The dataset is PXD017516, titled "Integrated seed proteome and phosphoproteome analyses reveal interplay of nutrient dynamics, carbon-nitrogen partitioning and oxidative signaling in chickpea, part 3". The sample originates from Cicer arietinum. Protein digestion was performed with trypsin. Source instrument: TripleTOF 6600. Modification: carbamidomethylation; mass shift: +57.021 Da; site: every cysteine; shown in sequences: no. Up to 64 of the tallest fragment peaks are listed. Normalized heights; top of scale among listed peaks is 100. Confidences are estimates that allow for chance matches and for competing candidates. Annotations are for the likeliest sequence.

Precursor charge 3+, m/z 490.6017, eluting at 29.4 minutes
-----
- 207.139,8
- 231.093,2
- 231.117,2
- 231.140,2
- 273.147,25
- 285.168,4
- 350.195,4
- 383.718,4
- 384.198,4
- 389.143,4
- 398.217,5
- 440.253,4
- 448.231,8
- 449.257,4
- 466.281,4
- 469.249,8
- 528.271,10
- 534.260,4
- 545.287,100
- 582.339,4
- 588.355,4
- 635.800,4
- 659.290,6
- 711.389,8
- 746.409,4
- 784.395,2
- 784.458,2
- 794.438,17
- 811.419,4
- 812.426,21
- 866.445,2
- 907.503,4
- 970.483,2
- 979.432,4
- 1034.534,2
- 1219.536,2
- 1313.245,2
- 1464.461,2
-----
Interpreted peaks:
y_3+: 448.23
y_4+: 545.29
y_4++: 273.15
b_3+: 398.22
b_4+: 469.25
b_5+: 582.34
b_6+: 711.39
b_7+: 812.43
y_9-NH3++: 528.27
b_8-H2O+: 907.50
Best candidate: LFHAIETIPCIR
Confidence in the match: near certain
Mods: only the fixed ones
Elemental formula: C67H108N18O17S
Mass error: -1.9 ppm
Intensity explained: 65%
Cleavages seen: 7 of 11
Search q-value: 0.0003
Protein: Ribonucleoside-diphosphate reductase small chain (LOC101510341, A0A1S2Z1I1)
Residues the ladder does not order: L1-H3, C10-R12